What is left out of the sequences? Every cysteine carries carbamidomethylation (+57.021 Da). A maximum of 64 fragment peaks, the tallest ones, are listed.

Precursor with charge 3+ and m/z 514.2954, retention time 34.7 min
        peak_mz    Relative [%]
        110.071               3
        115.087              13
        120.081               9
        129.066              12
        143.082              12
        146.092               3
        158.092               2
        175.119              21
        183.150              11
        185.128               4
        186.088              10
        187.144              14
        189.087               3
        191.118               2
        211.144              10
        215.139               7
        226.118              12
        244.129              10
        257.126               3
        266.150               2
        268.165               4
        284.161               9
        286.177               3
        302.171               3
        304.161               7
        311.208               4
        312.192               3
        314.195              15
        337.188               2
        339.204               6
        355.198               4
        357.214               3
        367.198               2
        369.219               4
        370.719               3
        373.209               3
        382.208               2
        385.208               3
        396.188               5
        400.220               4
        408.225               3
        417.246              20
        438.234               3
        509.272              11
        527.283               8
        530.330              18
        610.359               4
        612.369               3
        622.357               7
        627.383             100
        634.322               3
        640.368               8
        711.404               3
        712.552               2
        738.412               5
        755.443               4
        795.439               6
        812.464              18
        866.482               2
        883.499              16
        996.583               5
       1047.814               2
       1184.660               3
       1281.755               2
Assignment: AATLSTLAGQPLLER - near certain
Mass error: +1.5 ppm
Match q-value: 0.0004
Order not fixed by the main ion series: S5-T6
Peak assignments:
  115.087 a2
  129.066 AG internal
  143.082 b2
  158.092 y1-NH3
  175.119 y1
  183.150 PL-CO internal
  185.128 LA internal
  186.088 GQ internal
  187.144 TL-CO internal
  189.087 ST internal
  211.144 PL internal
  215.139 TL internal
  226.118 b3-H2O
  244.129 b3
  257.126 AGQ internal
  268.165 ATL-H2O internal
  284.161 TLS-H2O internal
  286.177 ATL internal
  302.171 TLS internal
  304.161 y2
  314.195 y5++
  339.204 b4-H2O
  357.214 b4
  369.219 y6-H2O++
  373.209 ATLS internal
  400.220 y3-NH3
  417.246 y3
  527.283 b6-H2O
  530.330 y4
  610.359 y5-NH3
  627.383 y5
  640.368 b7-H2O
  711.404 b8-H2O
  738.412 y6-NH3
  755.443 y6
  795.439 y7-NH3
  812.464 y7
  883.499 y8
  996.583 y9
  1184.660 y11

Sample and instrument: Digestion: trypsin. Source instrument: Q Exactive.